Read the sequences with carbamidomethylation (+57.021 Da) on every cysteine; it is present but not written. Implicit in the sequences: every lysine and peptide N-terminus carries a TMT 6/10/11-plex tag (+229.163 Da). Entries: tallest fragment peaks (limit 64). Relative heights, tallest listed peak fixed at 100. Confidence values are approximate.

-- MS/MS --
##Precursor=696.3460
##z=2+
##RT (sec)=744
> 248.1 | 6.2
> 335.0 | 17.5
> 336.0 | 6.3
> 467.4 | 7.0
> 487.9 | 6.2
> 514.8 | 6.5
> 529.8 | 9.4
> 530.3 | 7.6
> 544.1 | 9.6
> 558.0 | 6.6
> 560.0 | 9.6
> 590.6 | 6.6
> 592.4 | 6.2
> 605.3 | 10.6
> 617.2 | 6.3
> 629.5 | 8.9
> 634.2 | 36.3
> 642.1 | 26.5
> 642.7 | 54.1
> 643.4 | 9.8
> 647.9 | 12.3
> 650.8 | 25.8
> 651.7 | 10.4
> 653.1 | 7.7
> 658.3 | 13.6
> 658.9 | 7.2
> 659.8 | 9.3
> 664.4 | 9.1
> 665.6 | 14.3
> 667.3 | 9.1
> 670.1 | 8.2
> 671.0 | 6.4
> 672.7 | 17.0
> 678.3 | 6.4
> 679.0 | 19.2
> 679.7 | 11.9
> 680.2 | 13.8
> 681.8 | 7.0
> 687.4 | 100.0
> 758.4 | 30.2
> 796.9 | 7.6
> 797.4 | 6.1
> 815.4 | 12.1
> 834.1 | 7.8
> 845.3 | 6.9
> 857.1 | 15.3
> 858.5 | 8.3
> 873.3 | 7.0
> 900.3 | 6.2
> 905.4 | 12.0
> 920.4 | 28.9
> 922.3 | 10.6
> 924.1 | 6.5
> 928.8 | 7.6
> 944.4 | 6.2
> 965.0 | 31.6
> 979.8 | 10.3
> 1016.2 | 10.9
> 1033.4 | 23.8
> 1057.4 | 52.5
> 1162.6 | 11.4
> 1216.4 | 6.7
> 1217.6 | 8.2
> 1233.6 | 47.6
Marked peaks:
| m/z | ion |
|---|---|
| 335.0 | y2 |
| 530.3 | a3 |
| 617.2 | y5-NH3 |
| 634.2 | y5 |
| 687.4 | precursor-H2O^2 |
| 758.4 | b5 |
| 797.4 | b6-H2O |
| 815.4 | b6 |
| 905.4 | y8 |
| 1033.4 | y9 |
| 1057.4 | b8 |
| 1217.6 | b9 |
Match: EQAAEGLECR (confident)
Modifications: only the fixed ones | Molecular formula: C53[13C]4H95N16[15N]O21S | Theoretical neutral mass: 1390.6714 Da | Cleavages seen: 6 of 9 | Protein match: Alanine racemase, catabolic (dadX, Q8X4I9) | Species: Escherichia coli | Observed mass: 1390.677 Da | Peptide ends: one end was not made by the enzyme | Residues whose order the peaks leave open: A3-E5, L7-E8

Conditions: The specimen is from Escherichia coli. Experimental condition: strain: DH5-alpha; material: cell lysate digest; medium: LB broth. Protease: trypsin. Acquired on Orbitrap Fusion with CID. Fragment masses are of low resolution, good to about 0.5 m/z.